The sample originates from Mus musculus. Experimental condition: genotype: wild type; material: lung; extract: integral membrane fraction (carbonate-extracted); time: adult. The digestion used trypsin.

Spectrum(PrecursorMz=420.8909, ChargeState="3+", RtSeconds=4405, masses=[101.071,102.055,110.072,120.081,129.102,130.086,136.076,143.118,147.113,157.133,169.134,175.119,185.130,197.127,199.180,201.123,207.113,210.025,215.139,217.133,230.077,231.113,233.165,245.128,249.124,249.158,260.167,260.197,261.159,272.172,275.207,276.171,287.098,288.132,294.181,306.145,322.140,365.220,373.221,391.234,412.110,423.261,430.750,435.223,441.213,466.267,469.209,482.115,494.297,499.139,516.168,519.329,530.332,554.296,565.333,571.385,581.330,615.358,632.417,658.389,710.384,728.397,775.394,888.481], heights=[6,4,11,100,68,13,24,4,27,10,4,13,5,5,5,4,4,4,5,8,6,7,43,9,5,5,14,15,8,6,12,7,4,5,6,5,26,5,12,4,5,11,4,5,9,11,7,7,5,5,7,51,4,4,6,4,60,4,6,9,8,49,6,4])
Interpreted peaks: 120.081: imm(F) | 129.102: y(1)-H2O | 130.086: y(1)-NH3 | 147.113: y(1) | 230.077: b(2) | 260.167: y(4)^2 | 275.207: y(2) | 287.098: DNG internal | 373.221: PFK internal | 499.139: b(5)-NH3 | 516.168: b(5) | 519.329: y(4) | 632.417: y(5)
Proposed peptides:
1. NDNGDLLPFKK - 0.99
Chemical formula: C56H89N15O18; Theoretical neutral mass: 1259.6510 Da; Precursor error: -0.1 ppm; Explained intensity: 39%; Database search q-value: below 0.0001; Protein: 1-acyl-sn-glycerol-3-phosphate acyltransferase beta (Agpat2, Q8K3K7); Position in protein: 176-186; Organism: Mus musculus